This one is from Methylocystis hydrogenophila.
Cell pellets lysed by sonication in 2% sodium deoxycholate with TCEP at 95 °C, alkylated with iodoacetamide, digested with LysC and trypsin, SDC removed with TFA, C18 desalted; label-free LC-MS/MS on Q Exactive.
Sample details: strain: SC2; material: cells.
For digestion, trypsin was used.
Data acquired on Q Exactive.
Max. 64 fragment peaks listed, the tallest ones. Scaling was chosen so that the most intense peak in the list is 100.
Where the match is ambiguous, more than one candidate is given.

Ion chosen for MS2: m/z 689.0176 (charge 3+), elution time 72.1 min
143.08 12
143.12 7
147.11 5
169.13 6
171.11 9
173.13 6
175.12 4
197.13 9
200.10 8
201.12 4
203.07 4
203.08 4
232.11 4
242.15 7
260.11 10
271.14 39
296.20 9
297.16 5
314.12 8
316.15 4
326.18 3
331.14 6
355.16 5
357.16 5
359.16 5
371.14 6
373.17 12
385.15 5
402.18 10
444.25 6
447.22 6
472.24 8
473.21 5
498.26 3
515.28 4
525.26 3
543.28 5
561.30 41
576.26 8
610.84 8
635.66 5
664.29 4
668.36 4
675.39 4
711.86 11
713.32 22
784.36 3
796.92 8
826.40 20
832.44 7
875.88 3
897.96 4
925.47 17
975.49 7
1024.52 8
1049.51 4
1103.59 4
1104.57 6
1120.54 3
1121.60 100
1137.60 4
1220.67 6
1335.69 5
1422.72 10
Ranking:
* AAQMAGLSDVPVVIHEANDK (confidence 0.99)
Modifications: none
Calculated mass: 2064.0310 Da
Precursor error: -0.0 ppm
Bond coverage: 14 of 19
Residues the ladder does not order: G6-L7, P11-V12, A17-D19
Interpreted peaks:
ion	m/z
b2	143.08
GL-CO internal	143.12
y1	147.11
VP-CO internal	169.13
GL internal	171.11
LS-CO internal	173.13
VP internal	197.13
AQ internal	200.10
LS internal	201.12
SD internal	203.07
QM-CO internal	232.11
AGL internal	242.15
QM internal	260.11
b3	271.14
VPV internal	296.20
LSD internal	316.15
AQM internal	331.14
y6^2	357.16
y3-NH3	359.16
GLSD internal	373.17
b4-NH3	385.15
b4	402.18
y4	447.22
b5	473.21
y10^2	561.30
y5	576.26
y11^2	610.84
PVVIHE internal	675.39
y13^2	711.86
y6	713.32
y15^2	796.92
y7	826.40
y16^2	832.44
y17^2	897.96
y8	925.47
y10-H2O	1103.59
y10-NH3	1104.57
y10	1121.60
y11	1220.67
y12	1335.69
y13	1422.72